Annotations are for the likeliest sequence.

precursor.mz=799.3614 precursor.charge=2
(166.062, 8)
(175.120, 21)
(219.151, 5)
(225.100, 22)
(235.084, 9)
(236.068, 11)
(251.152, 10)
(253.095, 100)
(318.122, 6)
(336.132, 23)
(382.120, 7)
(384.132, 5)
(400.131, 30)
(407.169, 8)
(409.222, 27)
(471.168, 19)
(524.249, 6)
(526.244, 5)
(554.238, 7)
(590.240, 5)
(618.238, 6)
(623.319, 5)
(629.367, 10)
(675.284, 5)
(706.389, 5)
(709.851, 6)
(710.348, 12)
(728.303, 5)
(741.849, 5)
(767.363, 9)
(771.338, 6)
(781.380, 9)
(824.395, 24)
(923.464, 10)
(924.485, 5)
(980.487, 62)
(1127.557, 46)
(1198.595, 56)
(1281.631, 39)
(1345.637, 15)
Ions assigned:
y1	175.120
y3	409.222
y4	524.249
y5	623.319
y6	710.348
y7	824.395
y8	923.464
y9	980.487
y10	1127.557
y11	1198.595
y12	1345.637
y13++	741.849
b2	253.095
b3	400.131
b4	471.168
b5	618.238
y12-CH4SO	1281.631
y13-CH4SO++	709.851
b2-H2O	235.084
b3-CH4SO	336.132
b3-H2O	382.120
b4-CH4SO	407.169
b5-CH4SO	554.238
a2	225.100
a5	590.240
prec-CH4SO++	767.363
Call: DHM(ox)AFGVNSVDSFR (99%)
Modified residues: oxidation on M3 | Formula: C68H100N20O23S | Mass error: +5.7 ppm | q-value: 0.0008 | Neutral mass: 1596.708 Da | Residues the ladder does not order: S12-F13

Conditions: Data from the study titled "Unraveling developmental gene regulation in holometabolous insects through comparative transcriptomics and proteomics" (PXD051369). The material is from Bombyx mori. Developmental time course of the silkworm Bombyx mori covering egg, larval, pupal and adult stages, profiled by paired proteomics and 3' RNA-seq from the same whole-animal samples. Five pooled replicates per timepoint were measured by label-free single-shot proteomics to characterise stage-specific protein dynamics and compare them with transcripts and with Drosophila melanogaster. Experimental condition: material: whole animal; time: egg, freshly laid (white); stage: egg. Cleavage enzyme: trypsin. Mass spectrometer Orbitrap Exploris 480, fragmentation HCD.